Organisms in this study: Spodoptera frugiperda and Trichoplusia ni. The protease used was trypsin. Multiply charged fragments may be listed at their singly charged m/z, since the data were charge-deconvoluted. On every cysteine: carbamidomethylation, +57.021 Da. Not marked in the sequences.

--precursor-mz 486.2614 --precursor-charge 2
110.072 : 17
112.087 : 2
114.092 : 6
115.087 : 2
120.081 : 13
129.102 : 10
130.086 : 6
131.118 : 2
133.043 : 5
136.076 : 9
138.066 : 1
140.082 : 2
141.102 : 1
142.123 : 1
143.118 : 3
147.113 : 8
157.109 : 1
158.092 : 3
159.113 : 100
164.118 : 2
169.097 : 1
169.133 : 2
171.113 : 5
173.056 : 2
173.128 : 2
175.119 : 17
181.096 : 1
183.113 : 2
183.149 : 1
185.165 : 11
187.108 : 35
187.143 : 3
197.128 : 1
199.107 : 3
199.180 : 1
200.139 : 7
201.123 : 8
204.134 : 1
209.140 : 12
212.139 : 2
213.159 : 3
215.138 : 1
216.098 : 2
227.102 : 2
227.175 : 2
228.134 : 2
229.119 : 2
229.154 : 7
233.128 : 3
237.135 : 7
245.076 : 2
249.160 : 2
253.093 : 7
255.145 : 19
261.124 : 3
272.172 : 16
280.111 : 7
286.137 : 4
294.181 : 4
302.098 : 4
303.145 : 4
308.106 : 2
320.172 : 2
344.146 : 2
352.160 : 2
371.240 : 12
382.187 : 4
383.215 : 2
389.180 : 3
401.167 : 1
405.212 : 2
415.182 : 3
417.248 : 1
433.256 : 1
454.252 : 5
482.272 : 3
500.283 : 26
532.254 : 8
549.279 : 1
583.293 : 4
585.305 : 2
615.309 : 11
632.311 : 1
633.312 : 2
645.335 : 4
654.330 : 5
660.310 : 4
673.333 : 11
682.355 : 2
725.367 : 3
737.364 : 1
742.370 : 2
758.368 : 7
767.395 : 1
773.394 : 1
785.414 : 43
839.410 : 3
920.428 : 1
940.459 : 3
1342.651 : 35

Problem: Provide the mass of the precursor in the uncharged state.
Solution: 970.508 Da, obtained as 2 × (m/z − 1.00728).

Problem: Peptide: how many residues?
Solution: 9 amino acid residues.

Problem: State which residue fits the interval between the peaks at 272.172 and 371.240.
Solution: The gap amounts to 99.068; the matching residue is valine (V) at residue mass 99.068.

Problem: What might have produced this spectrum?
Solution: SVLGDEVPR
Conf.: very high
Not ruled out: none

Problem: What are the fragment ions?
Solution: 112.087 = imm R-NH3, 143.118 = int(LG-CO), 157.109 = y1-H2O, 158.092 = y1-NH3, 159.113 = a2, 169.097 = b2-H2O, 169.133 = int(VP-CO), 171.113 = int(LG), 173.056 = int(GD), 175.119 = y1, 185.165 = int(VL-CO), 187.108 = b2, 197.128 = int(VP), 201.123 = int(EV-CO), 213.159 = int(VL), 229.119 = int(EV), 245.076 = int(DE), 255.145 = y2-NH3, 272.172 = y2, 286.137 = int(LGD), 302.098 = int(GDE), 344.146 = int(DEV), 371.240 = y3, 401.167 = int(GDEV), 415.182 = int(LGDE), 482.272 = y4-H2O, 500.283 = y4, 615.309 = y5, 785.414 = y7

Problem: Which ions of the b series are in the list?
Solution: b2.

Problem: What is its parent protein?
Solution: Integrator complex subunit 2 (LOC118272984, A0A9R0D9S4, Spodoptera frugiperda), residues 768 to 776 (other genes whose proteins hold it: 1).

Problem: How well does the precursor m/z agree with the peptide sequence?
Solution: Computed m/z 486.2615, giving -0.1 ppm error.